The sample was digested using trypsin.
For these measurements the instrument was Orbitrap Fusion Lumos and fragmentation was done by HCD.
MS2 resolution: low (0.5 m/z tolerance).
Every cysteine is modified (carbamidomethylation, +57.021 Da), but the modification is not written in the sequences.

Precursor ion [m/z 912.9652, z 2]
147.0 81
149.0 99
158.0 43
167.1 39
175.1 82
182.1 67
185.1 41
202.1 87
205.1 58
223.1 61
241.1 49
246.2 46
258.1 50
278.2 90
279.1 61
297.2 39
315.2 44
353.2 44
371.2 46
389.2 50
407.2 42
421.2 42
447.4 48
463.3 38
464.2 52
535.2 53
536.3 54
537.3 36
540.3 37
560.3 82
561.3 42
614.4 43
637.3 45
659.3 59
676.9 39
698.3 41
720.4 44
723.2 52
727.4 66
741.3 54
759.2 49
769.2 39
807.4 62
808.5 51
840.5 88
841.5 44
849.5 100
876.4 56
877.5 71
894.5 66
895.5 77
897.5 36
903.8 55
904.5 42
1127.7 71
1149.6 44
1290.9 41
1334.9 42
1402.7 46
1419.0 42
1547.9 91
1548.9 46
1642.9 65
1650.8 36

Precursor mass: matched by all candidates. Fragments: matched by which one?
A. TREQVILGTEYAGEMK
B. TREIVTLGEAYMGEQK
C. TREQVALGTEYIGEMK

The answer is A. Series b and y, matched ions: 15 for A, 2 for B and 8 for C.

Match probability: 0.99
Explained peaks:
* 147.0 = y(1)
* 241.1 = b(2)-17
* 258.1 = b(2)
* 278.2 = y(2)
* 407.2 = y(3)
* 464.2 = y(4)
* 535.2 = y(5)
* 614.4 = b(5)
* 698.3 = y(6)
* 727.4 = b(6)
* 840.5 = b(7)
* 841.5 = b(7) M+1
* 897.5 = b(8)
* 903.8 = parent-18(2+)
* 1127.7 = b(10)
* 1547.9 = b(14)
* 1548.9 = b(14) M+1